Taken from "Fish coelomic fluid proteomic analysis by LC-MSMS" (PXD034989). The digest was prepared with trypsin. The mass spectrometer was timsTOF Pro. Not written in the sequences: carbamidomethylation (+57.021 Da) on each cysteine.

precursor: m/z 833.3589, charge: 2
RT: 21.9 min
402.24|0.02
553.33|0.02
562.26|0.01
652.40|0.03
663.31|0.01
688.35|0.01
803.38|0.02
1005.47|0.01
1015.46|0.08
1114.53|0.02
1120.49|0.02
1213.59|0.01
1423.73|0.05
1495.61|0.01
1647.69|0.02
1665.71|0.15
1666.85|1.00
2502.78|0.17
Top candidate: VADMEDNDLTCPSAK
Confidence in the match: good
Elemental formula: C66H108N18O28S2; Theoretical neutral mass: 1664.7022 Da; Bond coverage: 6 of 14
Matched peaks: y4 = 402.24; y5 = 562.26; y6 = 663.31; y9 = 1005.47; y10 = 1120.49; y13 = 1495.61; precursor = 1665.71